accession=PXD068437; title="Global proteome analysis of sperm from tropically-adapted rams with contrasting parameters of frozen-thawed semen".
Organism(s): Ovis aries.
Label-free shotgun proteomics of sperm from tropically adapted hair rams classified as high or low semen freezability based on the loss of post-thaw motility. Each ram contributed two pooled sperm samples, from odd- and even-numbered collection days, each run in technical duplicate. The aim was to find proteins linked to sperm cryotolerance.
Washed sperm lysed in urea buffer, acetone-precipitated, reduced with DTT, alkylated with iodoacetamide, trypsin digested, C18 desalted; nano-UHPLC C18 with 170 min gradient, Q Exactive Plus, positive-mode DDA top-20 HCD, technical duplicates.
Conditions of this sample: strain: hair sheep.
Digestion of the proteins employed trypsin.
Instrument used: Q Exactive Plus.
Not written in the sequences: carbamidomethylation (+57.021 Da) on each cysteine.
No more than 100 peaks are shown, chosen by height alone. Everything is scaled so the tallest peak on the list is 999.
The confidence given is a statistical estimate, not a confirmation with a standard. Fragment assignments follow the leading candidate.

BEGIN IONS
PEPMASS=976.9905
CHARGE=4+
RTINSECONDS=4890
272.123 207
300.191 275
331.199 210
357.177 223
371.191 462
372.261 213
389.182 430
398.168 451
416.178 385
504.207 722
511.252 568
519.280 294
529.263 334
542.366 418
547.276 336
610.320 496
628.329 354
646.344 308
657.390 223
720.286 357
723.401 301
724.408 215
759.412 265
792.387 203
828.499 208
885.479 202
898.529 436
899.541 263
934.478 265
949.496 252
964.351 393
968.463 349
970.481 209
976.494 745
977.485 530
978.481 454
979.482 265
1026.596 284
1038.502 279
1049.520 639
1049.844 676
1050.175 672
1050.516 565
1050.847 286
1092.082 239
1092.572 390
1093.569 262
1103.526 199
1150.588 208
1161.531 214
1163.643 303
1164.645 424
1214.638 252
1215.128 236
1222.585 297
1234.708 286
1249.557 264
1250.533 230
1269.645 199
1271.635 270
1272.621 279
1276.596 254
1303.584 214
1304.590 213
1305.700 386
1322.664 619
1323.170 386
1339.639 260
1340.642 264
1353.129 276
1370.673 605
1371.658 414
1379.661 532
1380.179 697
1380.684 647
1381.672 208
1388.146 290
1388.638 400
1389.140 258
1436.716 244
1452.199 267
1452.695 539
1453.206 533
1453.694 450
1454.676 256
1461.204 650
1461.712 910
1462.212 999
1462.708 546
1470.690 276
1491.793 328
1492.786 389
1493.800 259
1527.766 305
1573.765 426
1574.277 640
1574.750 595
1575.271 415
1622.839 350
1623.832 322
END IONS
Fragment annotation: 300.191 b3; 357.177 AAVD internal; 372.261 y3; 389.182 PQY internal; 504.207 PQYD internal; 542.366 y5; 628.329 b7-H2O; 646.344 b7; 657.390 y6; 759.412 b8; 898.529 y9; 949.496 y17^2; 1026.596 y10; 1049.520 y28^3; 1092.082 y20^2; 1163.643 y11; 1164.645 y11 iso1; 1234.708 y12; 1271.635 y23^2; 1305.700 y13; 1370.673 y25-H2O^2; 1371.658 b25^2; 1379.661 y25^2; 1452.199 y26-H2O^2; 1452.695 y26-NH3^2; 1453.206 y26-NH3^2 iso1; 1461.204 y26^2; 1461.712 y26^2 iso1; 1462.212 y26^2 iso2; 1462.708 y26^2 iso3; 1491.793 y14; 1492.786 y14 iso1; 1493.800 y14 iso2; 1573.765 y28^2; 1574.277 y28^2 iso1; 1622.839 y15; 1623.832 y15 iso1
Top hit: IVSTTSGIPQYDTDEDTAIFKMWAAHQAAVDVAKPK
Probability: 99%
Monoisotopic mass: 3903.9353 Da | Intensity explained: 42% | Cleavages seen: 18 of 35 | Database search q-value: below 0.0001 | Measured neutral mass: 3903.933 Da